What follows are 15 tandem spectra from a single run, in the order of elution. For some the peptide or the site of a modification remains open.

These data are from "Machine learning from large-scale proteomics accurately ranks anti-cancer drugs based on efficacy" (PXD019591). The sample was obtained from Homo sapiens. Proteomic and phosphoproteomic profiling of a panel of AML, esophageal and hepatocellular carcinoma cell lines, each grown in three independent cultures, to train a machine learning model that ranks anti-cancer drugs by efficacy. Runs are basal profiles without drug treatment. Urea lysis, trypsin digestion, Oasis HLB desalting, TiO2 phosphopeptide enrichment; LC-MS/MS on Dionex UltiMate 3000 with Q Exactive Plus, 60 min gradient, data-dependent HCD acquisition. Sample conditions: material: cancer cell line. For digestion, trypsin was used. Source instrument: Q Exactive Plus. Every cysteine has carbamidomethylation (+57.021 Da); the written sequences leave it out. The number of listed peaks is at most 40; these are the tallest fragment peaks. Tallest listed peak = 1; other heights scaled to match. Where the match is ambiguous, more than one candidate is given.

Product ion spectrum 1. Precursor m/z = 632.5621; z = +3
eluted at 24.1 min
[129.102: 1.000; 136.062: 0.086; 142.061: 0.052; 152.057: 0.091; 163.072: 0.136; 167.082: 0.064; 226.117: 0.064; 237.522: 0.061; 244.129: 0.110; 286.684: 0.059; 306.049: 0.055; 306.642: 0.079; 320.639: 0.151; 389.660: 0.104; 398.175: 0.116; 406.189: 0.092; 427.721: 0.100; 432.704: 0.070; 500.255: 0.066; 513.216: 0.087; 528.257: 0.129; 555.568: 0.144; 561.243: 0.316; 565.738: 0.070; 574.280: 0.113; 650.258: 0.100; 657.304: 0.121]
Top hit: KFDHES(ph)S(ph)PGTDEDKSG
Confidence in the match: 0.55
Could also be: KFDHESS(ph)PGT(ph)DEDKSG (0.20); KFDHES(ph)SPGT(ph)DEDKSG (0.05); KFDHESS(ph)PGTDEDKS(ph)G (0.05); other (0.15)
Peak assignments under the best match:
y(2) +SG: 163.072
y(4) +DK: 406.189
y(6) +DE: 650.258
b(4): 528.257
b(5) +E: 657.304
b(5)-NH3++: 320.639

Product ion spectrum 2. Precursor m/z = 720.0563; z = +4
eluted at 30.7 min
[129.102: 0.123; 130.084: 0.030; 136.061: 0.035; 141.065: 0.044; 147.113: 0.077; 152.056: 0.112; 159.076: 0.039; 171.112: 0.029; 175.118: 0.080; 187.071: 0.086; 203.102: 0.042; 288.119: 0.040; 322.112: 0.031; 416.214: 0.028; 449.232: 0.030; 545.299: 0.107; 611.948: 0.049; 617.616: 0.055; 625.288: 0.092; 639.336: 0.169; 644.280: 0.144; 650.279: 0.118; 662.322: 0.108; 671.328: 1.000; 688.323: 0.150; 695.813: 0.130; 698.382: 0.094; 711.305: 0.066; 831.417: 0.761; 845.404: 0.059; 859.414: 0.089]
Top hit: ADTEGKS(ph)PSHSSSNRPFT(ph)PPTSTGGSK
Confidence in the match: 0.15
Could also be: ADTEGKS(ph)PSHSSS(ph)NRPFTPPTSTGGSK (0.05); ADTEGKS(ph)PSHSS(ph)SNRPFTPPTSTGGSK (0.05); ADTEGKS(ph)PSHS(ph)SSNRPFTPPTSTGGSK (0.05); other (0.70)
Peak assignments under the best match:
y(1) +K: 147.113
y(5): 449.232
y(9): 831.417
y(9)++: 416.214
b(2) +AD: 187.071
b(3) +T: 288.119
y(1)-H2O: 129.102
y(1)-NH3: 130.084
a(2): 159.076

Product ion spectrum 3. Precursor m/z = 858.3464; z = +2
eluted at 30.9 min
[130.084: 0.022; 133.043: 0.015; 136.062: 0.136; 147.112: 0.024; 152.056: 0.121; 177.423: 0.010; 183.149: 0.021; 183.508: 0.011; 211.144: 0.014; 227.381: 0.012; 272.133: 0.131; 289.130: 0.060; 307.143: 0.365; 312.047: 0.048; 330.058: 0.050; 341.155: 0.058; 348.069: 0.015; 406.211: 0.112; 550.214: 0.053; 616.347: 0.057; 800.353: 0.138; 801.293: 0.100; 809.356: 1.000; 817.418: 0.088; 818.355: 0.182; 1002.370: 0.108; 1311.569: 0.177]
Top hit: RDS(ph)CQGDSGGPLVCK
Confidence in the match: 0.99
Could also be: n/a
Monoisotopic mass: 1714.6804 Da; Mass error: -1.3 ppm
Peak assignments:
y(1) +K: 147.112
y(2) +C: 307.143
y(3) +V: 406.211
y(5) +PL: 616.347
y(8) +SGG: 817.418
b(2) +RD: 272.133
y(1)-NH3: 130.084
y(2)-H2O: 289.130
b(3)-H3PO4: 341.155
b(7)-H3PO4: 801.293
b(10)-H3PO4: 1002.370
b(11)-H3PO4++: 550.214
b(13)-H3PO4: 1311.569
parent-H3PO4++: 809.356
internal PL-CO: 183.149
internal PL: 211.144
Imm-C(cam): 133.043

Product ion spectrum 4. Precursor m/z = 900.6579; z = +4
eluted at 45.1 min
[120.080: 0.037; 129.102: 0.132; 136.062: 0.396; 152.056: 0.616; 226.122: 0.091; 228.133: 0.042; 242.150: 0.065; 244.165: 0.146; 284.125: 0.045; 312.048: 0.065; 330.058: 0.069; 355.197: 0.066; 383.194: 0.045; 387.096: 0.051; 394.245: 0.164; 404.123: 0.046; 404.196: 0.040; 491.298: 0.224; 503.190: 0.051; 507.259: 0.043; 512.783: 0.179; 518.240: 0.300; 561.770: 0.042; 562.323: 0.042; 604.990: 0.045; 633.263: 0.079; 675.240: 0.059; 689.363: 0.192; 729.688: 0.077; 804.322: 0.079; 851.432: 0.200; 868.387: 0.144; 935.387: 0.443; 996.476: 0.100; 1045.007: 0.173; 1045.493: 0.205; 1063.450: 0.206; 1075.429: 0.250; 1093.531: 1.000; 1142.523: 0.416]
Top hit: ETAVQCDVGDLQPPPAKPAS(ph)PAQVQSSQDGGCPK
Confidence in the match: 0.90
Could also be: n/a
Monoisotopic mass: 3598.6069 Da; Mass error: -1.2 ppm
Peak assignments:
y(2) +PK: 244.165
y(3) +C: 404.196
y(5) +GG: 518.240
y(6) +D: 633.263
y(9) +SSQ: 935.387
y(10) +Q: 1063.450
y(22)++: 1142.523
b(7): 804.322
b(10) +VGD: 1075.429
y(1)-H2O: 129.102
y(20)-H3PO4++: 996.476
y(21)-H3PO4++: 1045.007
y(22)-H3PO4++: 1093.531
b(3)-H2O: 284.125
b(4)-H2O: 383.194
internal VQ: 228.133
internal LQ: 242.150
internal PPAK: 394.245
internal QCD: 404.123
internal PPPAK: 491.298
internal VQCD: 503.190

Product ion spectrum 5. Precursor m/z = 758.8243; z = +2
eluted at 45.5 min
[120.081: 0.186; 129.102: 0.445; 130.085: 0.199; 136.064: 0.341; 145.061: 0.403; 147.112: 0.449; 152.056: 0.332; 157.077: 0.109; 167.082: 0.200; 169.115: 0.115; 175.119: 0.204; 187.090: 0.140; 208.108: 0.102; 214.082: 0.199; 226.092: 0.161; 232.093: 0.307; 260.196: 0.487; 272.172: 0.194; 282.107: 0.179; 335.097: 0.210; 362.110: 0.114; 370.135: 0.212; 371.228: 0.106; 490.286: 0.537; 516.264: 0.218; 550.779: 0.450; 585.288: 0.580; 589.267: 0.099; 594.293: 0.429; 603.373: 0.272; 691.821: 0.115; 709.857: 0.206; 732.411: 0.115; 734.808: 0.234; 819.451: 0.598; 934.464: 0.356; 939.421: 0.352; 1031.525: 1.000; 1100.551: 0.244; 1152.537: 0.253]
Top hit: SGSSS(ph)PDSEITELK
Confidence in the match: 0.98
Could also be: n/a
Monoisotopic mass: 1515.6342 Da; Mass error: -0.1 ppm
Peak assignments:
y(1) +K: 147.112
y(2) +L: 260.196
y(4) +TE: 490.286
y(5) +I: 603.373
y(6) +E: 732.411
y(7) +S: 819.451
y(8) +D: 934.464
y(9) +P: 1031.525
y(9)++: 516.264
b(2) +SG: 145.061
b(3) +S: 232.093
y(1)-H2O: 129.102
y(1)-NH3: 130.085
y(3)-H2O: 371.228
y(10)-H3PO4: 1100.551
y(10)-H3PO4++: 550.779
y(11)-H3PO4++: 594.293
b(3)-H2O: 214.082

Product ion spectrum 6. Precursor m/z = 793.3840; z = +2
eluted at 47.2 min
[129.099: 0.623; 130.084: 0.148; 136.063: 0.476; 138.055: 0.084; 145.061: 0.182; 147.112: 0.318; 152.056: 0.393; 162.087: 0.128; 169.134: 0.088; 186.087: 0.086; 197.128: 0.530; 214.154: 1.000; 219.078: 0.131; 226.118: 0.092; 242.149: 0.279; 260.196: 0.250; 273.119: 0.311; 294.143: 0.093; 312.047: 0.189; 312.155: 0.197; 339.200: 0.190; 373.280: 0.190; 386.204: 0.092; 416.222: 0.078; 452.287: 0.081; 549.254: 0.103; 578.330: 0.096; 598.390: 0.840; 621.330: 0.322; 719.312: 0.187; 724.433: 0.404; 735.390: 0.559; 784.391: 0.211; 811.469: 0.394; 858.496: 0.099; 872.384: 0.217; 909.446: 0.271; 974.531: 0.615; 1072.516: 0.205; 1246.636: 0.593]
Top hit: QISGQYSGS(ph)PQLLK
Confidence in the match: 0.98
Could also be: n/a
Monoisotopic mass: 1584.7549 Da; Mass error: -0.9 ppm
Peak assignments:
y(1) +K: 147.112
y(2) +L: 260.196
y(3) +L: 373.280
y(5) +PQ: 598.390
y(8) +SGS(ph): 909.446
y(9) +Y: 1072.516
b(2) +QI: 242.149
b(4) +SG: 386.204
y(1)-NH3: 130.084
y(7)-H3PO4: 724.433
y(8)-H3PO4: 811.469
y(9)-H3PO4: 974.531
y(12)-H3PO4: 1246.636
b(3)-NH3: 312.155
a(2): 214.154
internal SG: 145.061
internal GQ: 186.087
internal PQ: 226.118
internal SGQ: 273.119
internal PQL: 339.200
internal PQLL: 452.287

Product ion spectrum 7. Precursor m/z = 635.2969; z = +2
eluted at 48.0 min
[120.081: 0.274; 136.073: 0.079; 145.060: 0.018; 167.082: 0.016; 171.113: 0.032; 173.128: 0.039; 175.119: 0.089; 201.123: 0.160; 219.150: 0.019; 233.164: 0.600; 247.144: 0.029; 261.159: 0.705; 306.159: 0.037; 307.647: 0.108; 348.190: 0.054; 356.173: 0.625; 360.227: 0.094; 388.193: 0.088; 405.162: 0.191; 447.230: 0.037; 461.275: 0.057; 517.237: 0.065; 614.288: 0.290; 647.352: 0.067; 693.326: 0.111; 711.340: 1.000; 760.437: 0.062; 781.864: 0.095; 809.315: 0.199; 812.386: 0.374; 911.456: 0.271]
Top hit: LFVTPPEGSS(ph)R
Confidence in the match: 0.50
Could also be: LFVTPPEGS(ph)SR (0.45)
Peak assignments under the best match:
y(1) +R: 175.119
y(7): 809.315
y(7)++: 405.162
b(2) +LF: 261.159
b(3) +V: 360.227
b(4) +T: 461.275
y(4)-H3PO4: 388.193
y(5)-H3PO4: 517.237
y(6)-H3PO4: 614.288
y(6)-H3PO4++: 307.647
y(7)-H3PO4: 711.340
y(7)-H3PO4++: 356.173
y(8)-H3PO4: 812.386
y(9)-H3PO4: 911.456
a(2): 233.164
internal GS: 145.060
internal VT-CO: 173.128
internal VT: 201.123
internal FV-CO: 219.150
internal FV: 247.144
internal FVT: 348.190
Imm-F: 120.081

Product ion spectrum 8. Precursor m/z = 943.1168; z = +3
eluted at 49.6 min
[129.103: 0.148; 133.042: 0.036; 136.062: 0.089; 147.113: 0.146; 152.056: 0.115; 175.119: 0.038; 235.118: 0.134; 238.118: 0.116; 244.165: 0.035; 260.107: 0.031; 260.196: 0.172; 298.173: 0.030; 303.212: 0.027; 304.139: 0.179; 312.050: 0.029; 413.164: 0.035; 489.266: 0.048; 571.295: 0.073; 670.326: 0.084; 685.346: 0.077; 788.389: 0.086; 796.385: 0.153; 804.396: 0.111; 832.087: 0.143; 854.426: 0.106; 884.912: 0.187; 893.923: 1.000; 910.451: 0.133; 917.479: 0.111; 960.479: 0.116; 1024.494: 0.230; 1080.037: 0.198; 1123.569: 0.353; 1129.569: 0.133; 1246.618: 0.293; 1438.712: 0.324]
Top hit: APS(ph)PHVVQENLHSEVVEVCTSSTLK
Confidence in the match: 0.90
Could also be: n/a
Monoisotopic mass: 2826.3259 Da; Mass error: +0.9 ppm
Peak assignments:
y(1) +K: 147.113
y(2) +L: 260.196
y(7): 796.385
y(9) +EV: 1024.494
y(10) +V: 1123.569
y(13) +SEV: 1438.712
y(14)++ +H: 788.389
y(19)++: 1080.037
y(20)++ +V: 1129.569
y(22)++ +PH: 1246.618
y(1)-H2O: 129.103
b(3)-H3PO4: 238.118
b(6)-H3PO4: 571.295
b(16)-NH3++: 893.923
parent-H3PO4+++: 910.451
internal PH: 235.118
internal VC: 260.107
Imm-C(cam): 133.042

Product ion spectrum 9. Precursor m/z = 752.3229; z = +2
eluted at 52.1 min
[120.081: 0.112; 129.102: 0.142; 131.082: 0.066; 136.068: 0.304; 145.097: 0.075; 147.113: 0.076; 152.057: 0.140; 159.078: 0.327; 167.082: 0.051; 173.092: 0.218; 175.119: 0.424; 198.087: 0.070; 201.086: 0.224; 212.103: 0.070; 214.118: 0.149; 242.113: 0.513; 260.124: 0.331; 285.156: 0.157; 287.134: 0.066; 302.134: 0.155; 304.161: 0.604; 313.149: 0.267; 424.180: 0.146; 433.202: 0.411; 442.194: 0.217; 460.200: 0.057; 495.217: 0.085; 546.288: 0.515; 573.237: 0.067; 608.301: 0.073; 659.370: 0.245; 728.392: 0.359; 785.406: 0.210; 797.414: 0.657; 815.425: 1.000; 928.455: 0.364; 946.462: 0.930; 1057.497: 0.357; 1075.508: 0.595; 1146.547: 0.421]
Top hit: TGTAEMSS(ph)ILEER
Confidence in the match: 0.90
Could also be: TGTAEMS(ph)SILEER (0.10)
Monoisotopic mass: 1502.6324 Da; Mass error: -0.8 ppm
Peak assignments under the best match:
y(1) +R: 175.119
y(2) +E: 304.161
y(3) +E: 433.202
y(4) +L: 546.288
y(5) +I: 659.370
b(2) +TG: 159.078
b(3) +T: 260.124
b(5) +AE: 460.200
y(2)-NH3: 287.134
y(6)-H3PO4: 728.392
y(7)-H3PO4: 815.425
y(8)-H3PO4: 946.462
y(9)-H3PO4: 1075.508
y(10)-H3PO4: 1146.547
b(3)-H2O: 242.113
b(4)-H2O: 313.149
b(5)-H2O: 442.194
b(6)-H2O: 573.237
a(2): 131.082
internal TA-CO: 145.097
internal TA: 173.092
internal AE: 201.086
internal TAE: 302.134

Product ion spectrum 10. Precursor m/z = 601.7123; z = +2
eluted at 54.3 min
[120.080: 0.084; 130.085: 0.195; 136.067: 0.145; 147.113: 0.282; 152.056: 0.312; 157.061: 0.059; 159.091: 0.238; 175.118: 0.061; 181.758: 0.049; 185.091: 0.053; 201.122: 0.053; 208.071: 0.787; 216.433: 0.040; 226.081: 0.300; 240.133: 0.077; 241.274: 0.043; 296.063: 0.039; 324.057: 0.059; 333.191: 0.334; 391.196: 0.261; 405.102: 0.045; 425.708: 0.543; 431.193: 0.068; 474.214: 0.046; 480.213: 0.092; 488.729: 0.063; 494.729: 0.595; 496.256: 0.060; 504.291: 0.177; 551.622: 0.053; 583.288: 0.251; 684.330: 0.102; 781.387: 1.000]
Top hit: S(ph)SS(ph)PTSYWK
Confidence in the match: 0.75
Could also be: SS(ph)S(ph)PTSYWK (0.25)
Peak assignments under the best match:
y(1) +K: 147.113
y(2) +W: 333.191
y(3) +Y: 496.256
y(4) +S: 583.288
y(5) +T: 684.330
y(6) +P: 781.387
y(6)++: 391.196
y(1)-NH3: 130.085
y(7)-H3PO4++: 425.708
b(2)-H3PO4: 157.061
b(3)-H3PO4: 324.057
Imm-W: 159.091

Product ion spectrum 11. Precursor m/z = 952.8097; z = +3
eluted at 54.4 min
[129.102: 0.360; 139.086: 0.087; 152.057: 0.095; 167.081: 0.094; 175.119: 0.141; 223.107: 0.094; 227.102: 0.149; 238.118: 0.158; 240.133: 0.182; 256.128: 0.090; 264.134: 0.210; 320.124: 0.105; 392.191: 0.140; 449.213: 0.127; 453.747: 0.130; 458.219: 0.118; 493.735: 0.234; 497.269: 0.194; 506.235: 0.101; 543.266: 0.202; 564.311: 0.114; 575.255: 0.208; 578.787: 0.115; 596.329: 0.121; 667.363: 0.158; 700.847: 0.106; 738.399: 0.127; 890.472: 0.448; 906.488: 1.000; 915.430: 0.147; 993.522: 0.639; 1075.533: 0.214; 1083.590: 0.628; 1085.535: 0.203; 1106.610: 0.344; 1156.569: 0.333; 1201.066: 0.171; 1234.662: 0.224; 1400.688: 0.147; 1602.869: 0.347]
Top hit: S(ph)PPGAGGSPPGAAVAPSALQLSPAAAAAAAHR
Confidence in the match: 0.95
Could also be: n/a
Monoisotopic mass: 2855.4080 Da; Mass error: -0.2 ppm
Peak assignments:
y(1) +R: 175.119
y(6): 596.329
y(7) +A: 667.363
y(8) +A: 738.399
y(10) +PA: 906.488
y(10)++: 453.747
y(11) +S: 993.522
y(11)++: 497.269
y(12) +L: 1106.610
y(13) +Q: 1234.662
y(17): 1602.869
y(24)++: 1083.590
b(2)-H3PO4: 167.081
b(3)-H3PO4: 264.134
b(5)-H3PO4: 392.191
b(6)-H3PO4: 449.213
b(7)-H3PO4: 506.235
b(12)-H3PO4: 915.430
b(14)-H3PO4: 1085.535
b(15)-H3PO4: 1156.569
internal APS-H2O: 238.118
internal PAA: 240.133
internal APS: 256.128

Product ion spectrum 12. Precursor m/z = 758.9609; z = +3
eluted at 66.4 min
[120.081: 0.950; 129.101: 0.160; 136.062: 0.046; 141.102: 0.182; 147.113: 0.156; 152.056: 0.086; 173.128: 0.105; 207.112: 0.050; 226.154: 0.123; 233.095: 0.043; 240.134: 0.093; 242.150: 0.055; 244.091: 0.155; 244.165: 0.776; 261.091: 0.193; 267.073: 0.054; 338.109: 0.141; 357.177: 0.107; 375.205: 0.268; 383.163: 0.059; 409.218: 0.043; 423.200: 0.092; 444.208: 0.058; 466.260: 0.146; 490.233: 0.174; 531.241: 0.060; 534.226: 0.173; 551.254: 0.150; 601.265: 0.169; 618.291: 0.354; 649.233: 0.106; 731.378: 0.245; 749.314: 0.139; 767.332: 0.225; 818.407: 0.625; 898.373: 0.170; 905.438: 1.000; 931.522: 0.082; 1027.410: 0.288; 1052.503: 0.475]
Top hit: S(ph)VAS(ph)NQSEMEFSSLQDMPK
Confidence in the match: 0.85
Could also be: S(ph)VASNQS(ph)EMEFSSLQDMPK (0.15)
Monoisotopic mass: 2273.8623 Da; Mass error: -0.6 ppm
Peak assignments under the best match:
y(1) +K: 147.113
y(2) +P: 244.165
y(3) +M: 375.205
y(4) +D: 490.233
y(5) +Q: 618.291
y(6) +L: 731.378
y(7) +S: 818.407
y(8) +S: 905.438
y(9) +F: 1052.503
b(2) +S(ph)V: 267.073
b(3) +A: 338.109
y(1)-H2O: 129.101
y(2)-H2O: 226.154
y(5)-NH3: 601.265
b(3)-H3PO4: 240.134
b(6)-H3PO4: 649.233
internal EM-CO: 233.095
internal LQ: 242.150
internal QD: 244.091
internal EM: 261.091
internal LQD: 357.177
internal SLQD: 444.208
Imm-F: 120.081

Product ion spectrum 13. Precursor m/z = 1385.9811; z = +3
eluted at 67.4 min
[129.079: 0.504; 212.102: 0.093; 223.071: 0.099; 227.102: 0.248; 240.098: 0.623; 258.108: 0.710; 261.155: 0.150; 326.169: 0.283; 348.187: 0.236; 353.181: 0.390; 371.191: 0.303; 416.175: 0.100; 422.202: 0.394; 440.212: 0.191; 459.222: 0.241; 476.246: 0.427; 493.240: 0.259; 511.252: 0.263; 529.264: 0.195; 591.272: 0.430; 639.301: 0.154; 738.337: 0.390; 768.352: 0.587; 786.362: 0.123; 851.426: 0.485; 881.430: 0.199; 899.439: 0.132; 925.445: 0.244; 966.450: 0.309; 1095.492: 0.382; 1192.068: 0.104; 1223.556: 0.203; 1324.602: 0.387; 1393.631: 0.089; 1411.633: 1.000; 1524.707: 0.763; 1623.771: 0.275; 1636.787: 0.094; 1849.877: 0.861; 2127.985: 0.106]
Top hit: EQLSAQELMESGLQIQKS(ph)PEPEVLSTQEDLFDQSNK
Confidence in the match: 0.75
Could also be: EQLSAQELMES(ph)GLQIQKSPEPEVLSTQEDLFDQSNK (0.25)
Peak assignments under the best match:
y(2) +NK: 261.155
y(3) +S: 348.187
y(4) +Q: 476.246
y(5) +D: 591.272
y(6) +F: 738.337
y(7) +L: 851.426
y(8) +D: 966.450
y(9) +E: 1095.492
y(10) +Q: 1223.556
y(11) +T: 1324.602
y(12) +S: 1411.633
y(13) +L: 1524.707
y(14) +V: 1623.771
y(16) +PE: 1849.877
y(16)++: 925.445
b(2) +EQ: 258.108
b(3) +L: 371.191
b(5) +SA: 529.264
b(7) +QE: 786.362
b(8) +L: 899.439
y(4)-NH3: 459.222
y(12)-H2O: 1393.631
y(29)-H3PO4++: 1636.787
b(2)-H2O: 240.098
b(3)-H2O: 353.181
b(4)-H2O: 440.212
b(5)-H2O: 511.252
b(6)-H2O: 639.301
b(7)-H2O: 768.352
b(8)-H2O: 881.430
internal PE: 227.102
internal PEV: 326.169
internal SAQE: 416.175

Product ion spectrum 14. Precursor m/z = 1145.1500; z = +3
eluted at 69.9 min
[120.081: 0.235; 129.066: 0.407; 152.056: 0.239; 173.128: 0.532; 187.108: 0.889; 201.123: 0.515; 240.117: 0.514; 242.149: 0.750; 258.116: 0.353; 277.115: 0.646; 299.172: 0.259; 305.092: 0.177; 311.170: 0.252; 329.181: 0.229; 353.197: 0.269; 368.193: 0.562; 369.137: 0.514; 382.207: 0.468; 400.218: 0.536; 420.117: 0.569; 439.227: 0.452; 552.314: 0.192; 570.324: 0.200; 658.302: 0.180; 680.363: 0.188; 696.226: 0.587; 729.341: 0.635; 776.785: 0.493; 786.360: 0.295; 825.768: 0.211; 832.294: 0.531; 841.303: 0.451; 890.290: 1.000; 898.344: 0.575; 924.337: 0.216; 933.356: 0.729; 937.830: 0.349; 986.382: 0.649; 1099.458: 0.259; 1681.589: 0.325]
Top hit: DSGCFEGS(ph)ESGRDDAELAGTEEQLQGLSLAGAP
Confidence in the match: 0.35
Could also be: DSGCFEGSES(ph)GRDDAELAGTEEQLQGLSLAGAP (0.25); other (0.40)
Peak assignments under the best match:
y(2) +AP: 187.108
b(4): 420.117
b(6) +FE: 696.226
b(15)++: 825.768
b(16)++ +E: 890.290
b(15)-H3PO4++: 776.785
b(16)-H3PO4: 1681.589
b(16)-H3PO4++: 841.303
b(17)-H2O++: 937.830
b(18)-H3PO4++: 933.356
internal LAG: 242.149
internal LQG: 299.172
internal SGC: 305.092
internal SLAG: 329.181
Imm-F: 120.081

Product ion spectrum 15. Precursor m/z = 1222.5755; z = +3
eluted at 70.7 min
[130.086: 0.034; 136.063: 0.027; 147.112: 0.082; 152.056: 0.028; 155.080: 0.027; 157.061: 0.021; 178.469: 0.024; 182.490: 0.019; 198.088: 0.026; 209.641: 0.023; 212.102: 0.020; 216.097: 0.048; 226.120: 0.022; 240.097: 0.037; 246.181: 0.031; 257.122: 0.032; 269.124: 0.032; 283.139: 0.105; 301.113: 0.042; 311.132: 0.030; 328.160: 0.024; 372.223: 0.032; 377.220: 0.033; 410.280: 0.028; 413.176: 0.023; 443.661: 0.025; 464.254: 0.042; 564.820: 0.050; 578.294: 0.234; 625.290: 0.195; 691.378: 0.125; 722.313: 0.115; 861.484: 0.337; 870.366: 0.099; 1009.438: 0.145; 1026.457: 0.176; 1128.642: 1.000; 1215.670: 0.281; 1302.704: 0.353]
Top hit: SGSS(ph)PNLNMGVGGPGQVMASQAQQSSPGLGLINSMVK
Confidence in the match: 0.65
Could also be: SGS(ph)SPNLNMGVGGPGQVMASQAQQSSPGLGLINSMVK (0.15); S(ph)GSSPNLNMGVGGPGQVMASQAQQSSPGLGLINSMVK (0.10)
Peak assignments under the best match:
y(1) +K: 147.112
y(2) +V: 246.181
y(3) +M: 377.220
y(4) +S: 464.254
y(5) +N: 578.294
y(6) +I: 691.378
y(8) +GL: 861.484
y(11) +PGL: 1128.642
y(11)++: 564.820
y(12) +S: 1215.670
y(13) +S: 1302.704
y(1)-NH3: 130.086
b(4)-H3PO4: 301.113
b(7)-H3PO4: 625.290
b(11)-H3PO4: 1026.457
internal GP: 155.080
internal SQ-H2O: 198.088
internal PN: 212.102
internal SQ: 216.097
internal QQ: 257.122
internal GGPG: 269.124
internal PGQ: 283.139
internal QAQ: 328.160